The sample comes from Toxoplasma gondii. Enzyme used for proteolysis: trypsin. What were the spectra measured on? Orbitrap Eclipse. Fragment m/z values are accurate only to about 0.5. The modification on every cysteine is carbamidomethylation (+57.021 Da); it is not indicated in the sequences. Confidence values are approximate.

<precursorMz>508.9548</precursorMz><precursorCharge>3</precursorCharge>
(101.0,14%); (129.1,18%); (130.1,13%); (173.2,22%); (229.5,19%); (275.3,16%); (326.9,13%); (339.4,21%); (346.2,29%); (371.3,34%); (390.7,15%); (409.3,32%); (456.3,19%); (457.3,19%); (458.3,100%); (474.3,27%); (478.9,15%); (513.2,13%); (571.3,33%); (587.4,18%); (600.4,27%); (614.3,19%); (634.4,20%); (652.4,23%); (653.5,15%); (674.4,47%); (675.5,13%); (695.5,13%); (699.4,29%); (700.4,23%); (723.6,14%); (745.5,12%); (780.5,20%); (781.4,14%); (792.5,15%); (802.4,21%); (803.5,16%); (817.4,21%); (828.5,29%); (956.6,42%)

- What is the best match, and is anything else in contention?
  #1 TRLPPSAGASIQAAGK (prob. 0.99)

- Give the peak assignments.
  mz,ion
275.3,y3 +AGK
346.2,y4 +A
474.3,y5 +Q
587.4,y6 +I
674.4,y7 +S
745.5,y8 +A
802.4,y9 +G
371.3,b3 +TRL
652.4,b6 +PPS
326.9,b6²⁺
780.5,b8 +AG
390.7,b8²⁺
129.1,y1-H2O
456.3,y5-H2O
634.4,y14²⁺ or b6-H2O
675.5,y7+i